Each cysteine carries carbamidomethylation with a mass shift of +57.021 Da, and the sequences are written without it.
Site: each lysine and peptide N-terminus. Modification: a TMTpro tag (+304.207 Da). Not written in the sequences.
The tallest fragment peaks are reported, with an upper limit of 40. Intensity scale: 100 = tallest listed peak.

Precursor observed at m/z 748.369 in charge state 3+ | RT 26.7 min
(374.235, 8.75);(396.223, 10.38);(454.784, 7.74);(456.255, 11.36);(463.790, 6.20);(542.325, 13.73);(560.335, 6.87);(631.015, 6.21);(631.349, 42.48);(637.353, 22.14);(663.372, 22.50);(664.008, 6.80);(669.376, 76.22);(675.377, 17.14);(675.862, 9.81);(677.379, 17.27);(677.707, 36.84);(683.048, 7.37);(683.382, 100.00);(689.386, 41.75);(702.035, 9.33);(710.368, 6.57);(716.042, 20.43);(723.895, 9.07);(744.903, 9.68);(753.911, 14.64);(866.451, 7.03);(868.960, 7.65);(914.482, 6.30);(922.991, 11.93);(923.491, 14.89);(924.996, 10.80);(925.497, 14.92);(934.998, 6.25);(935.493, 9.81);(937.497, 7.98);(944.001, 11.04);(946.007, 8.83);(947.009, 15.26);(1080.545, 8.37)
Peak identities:
- 456.255: y4
- 683.382: y6 +AR
- 560.335: b3-98
- 463.790: b6-98^2
Match: S(+79.97)VSPLRPET(+79.97)EARPPSR [0.40]; else SVS(+79.97)PLRPET(+79.97)EARPPSR [0.30]; else S(+79.97)VSPLRPETEARPPS(+79.97)R [0.10]; else SVS(+79.97)PLRPETEARPPS(+79.97)R [0.05]
Organism: Homo sapiens
Neutral mass: 2242.085 Da

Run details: This one is from Homo sapiens. Sample conditions: strain: RPE1; material: cells; tmt mix: wild type and Cdh1 mutant, barasertib and untreated. The protease used was trypsin. Instrument and fragmentation method: Orbitrap Eclipse, HCD.